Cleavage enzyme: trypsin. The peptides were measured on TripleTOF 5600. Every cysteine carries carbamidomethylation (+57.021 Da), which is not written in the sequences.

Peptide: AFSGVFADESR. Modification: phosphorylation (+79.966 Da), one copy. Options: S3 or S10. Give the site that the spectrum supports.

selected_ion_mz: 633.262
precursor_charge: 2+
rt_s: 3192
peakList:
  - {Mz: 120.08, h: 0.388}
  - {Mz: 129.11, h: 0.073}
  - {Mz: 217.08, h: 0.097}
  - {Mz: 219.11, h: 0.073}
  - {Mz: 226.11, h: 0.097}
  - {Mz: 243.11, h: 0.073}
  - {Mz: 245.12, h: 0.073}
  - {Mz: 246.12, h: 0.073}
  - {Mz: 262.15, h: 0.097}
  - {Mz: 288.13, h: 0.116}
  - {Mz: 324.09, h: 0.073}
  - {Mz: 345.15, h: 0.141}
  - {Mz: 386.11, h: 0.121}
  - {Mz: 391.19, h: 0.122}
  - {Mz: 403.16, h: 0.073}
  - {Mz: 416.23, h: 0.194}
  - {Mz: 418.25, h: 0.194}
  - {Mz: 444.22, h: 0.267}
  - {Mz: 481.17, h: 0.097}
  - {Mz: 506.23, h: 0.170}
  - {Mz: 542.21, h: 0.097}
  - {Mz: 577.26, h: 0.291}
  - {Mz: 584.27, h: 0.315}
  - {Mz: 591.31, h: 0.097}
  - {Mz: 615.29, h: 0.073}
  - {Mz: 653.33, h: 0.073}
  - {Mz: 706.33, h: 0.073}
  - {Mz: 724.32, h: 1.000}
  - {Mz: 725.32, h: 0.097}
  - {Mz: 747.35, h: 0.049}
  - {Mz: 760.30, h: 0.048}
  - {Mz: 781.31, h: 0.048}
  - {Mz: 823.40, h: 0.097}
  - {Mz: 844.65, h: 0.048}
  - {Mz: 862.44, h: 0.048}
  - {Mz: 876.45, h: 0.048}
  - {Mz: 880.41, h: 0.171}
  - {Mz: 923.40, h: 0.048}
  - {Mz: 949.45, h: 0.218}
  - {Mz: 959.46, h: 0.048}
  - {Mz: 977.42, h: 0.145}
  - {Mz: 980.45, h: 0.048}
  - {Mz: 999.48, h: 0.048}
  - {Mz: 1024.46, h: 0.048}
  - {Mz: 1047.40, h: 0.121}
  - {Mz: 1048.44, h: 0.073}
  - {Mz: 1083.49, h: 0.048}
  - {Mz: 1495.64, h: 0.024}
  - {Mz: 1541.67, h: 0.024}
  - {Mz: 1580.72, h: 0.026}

S3 fits y5 at 577.26, y6 at 724.32 and y8 at 880.41; the alternative, S10, fails to. Position of the modification: S3. Written out: AFS(ph)GVFADESR.

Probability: 99%
Explained peaks:
- imm. F, 120.08
- b2, 219.11
- y2-17, 245.12
- y2, 262.15
- b3-98, 288.13
- b4-98, 345.15
- b3, 386.11
- y3, 391.19
- b5-98, 444.22
- b5, 542.21
- y5, 577.26
- precursor-98^2+, 584.27
- y6, 724.32
- b7, 760.30
- y7, 823.40
- y8, 880.41
- y9-98, 949.45
- y9, 1047.40